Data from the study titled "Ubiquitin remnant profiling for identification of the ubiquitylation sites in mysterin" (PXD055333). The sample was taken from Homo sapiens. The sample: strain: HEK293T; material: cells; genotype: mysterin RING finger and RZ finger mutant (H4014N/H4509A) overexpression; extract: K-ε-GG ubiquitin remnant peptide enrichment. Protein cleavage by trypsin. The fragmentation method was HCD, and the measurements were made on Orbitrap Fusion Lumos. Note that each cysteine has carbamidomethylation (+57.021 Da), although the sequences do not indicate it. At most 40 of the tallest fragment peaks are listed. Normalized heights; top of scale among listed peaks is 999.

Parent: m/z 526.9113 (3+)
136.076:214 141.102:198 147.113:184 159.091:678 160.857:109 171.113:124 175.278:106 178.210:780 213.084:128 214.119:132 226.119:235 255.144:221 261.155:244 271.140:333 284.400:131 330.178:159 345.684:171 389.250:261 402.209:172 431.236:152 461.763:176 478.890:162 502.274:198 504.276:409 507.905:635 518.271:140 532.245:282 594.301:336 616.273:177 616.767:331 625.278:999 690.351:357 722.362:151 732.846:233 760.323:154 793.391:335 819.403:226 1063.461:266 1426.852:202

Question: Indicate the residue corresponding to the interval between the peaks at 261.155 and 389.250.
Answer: Subtraction gives 128.095, which matches the residue mass of lysine (K) (128.095).

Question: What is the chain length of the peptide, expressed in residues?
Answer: Its length is 11 residues.

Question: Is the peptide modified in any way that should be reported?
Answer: Yes, namely a diglycine remnant of ubiquitin on K2.

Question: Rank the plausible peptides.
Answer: SK[GG]WDEEWDKNK
Match confidence: 99%

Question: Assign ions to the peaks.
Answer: y1 147.113; W immonium 159.091; y2 261.155; b2 330.178; y5++ 345.684; y3 389.250; y4 504.276; y8++ 532.245; y9-H2O++ 616.273; y9-NH3++ 616.767; y9++ 625.278; y5 690.351; b5 760.323; y6 819.403; y8 1063.461

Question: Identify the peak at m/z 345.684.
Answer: The ion y5++ gives the peak at m/z 345.684; it corresponds to the last 5 residues (WDKNK), charge 2+.

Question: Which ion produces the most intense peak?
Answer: That's y9++ at m/z 625.278, in other words the last 9 residues (WDEEWDKNK), charge 2+.